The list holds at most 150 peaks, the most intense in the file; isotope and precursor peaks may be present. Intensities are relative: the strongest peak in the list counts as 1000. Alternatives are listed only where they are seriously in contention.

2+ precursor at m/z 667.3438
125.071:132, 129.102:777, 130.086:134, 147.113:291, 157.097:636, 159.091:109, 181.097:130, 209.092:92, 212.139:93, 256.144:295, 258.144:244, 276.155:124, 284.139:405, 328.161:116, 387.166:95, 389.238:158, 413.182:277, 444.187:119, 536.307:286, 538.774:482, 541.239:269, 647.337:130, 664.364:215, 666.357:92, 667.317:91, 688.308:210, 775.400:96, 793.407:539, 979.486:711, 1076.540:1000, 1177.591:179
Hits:
1) [Carbamyl]-LTPWEQFLEK: 99%
Modified residues: carbamylation on the N-terminus
Theoretical neutral mass: 1332.6714 Da
Precursor error: +1.2 ppm
Cleavages seen: 9 of 9
Protein match: ESF1 homolog (ESF1, Q9H501)
Location: 629-638
Protein's organism: Homo sapiens
Stretches of unproven order: none
Marked peaks: 1076.54: y_8 | 129.10: a_1 | 979.49: y_7 | 157.10: b_1 | 793.41: y_6 | 538.77: y_8 2+ | 284.14: int. PW | 256.14: int. PW-CO | 147.11: y_1 | 536.31: y_4 | 413.18: int. PWE | 541.24: int. PWEQ | 258.14: b_2 | 664.36: y_5 | 688.31: int. PWEQF | 1177.59: y_9 | 389.24: y_3 | 130.09: y_1-NH3 | 647.34: y_5-NH3 | 276.16: y_2 | 444.19: int. WEQ | 159.09: immonium W | 775.40: y_6-H2O

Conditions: Taxonomy: Homo sapiens. The sample: clinical group: histologically normal; time: adult; material: CD4+ T cells; extract: basic reversed-phase peptide fractionation; method: basic reversed-phase fractionation, LTQ Orbitrap Elite; fraction: 13. Digested with trypsin. The fragments were produced by HCD.